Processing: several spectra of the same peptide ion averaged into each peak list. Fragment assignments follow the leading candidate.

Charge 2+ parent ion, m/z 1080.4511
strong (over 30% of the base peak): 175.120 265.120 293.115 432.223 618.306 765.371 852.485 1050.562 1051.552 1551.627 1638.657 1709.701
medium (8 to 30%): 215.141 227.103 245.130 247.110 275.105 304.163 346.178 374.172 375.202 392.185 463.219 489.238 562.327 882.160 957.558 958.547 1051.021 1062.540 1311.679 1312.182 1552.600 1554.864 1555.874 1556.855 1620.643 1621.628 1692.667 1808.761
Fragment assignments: 175.12: y1+, 304.16: y2+, 375.20: y3+, 432.22: y4+, 618.31: y5+, 765.37: y6+, 293.12: b2+, 392.19: b3+, 463.22: b4+, 275.11: b2-H2O+, 374.17: b3-H2O+, 265.12: a2+
Rank 1: EYVASC(+57.02)FNTYGCFWGAER
ID confidence: 0.99
Competing matches: none
Mods: carbamidomethylation on C6
Elemental formula: C97H130N24O29S2
Intensity explained: 44%
Backbone bonds with an ion: 9 of 17
Organism: Escherichia coli

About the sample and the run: In terms of species, the sample is from Escherichia coli. Fragmented by HCD.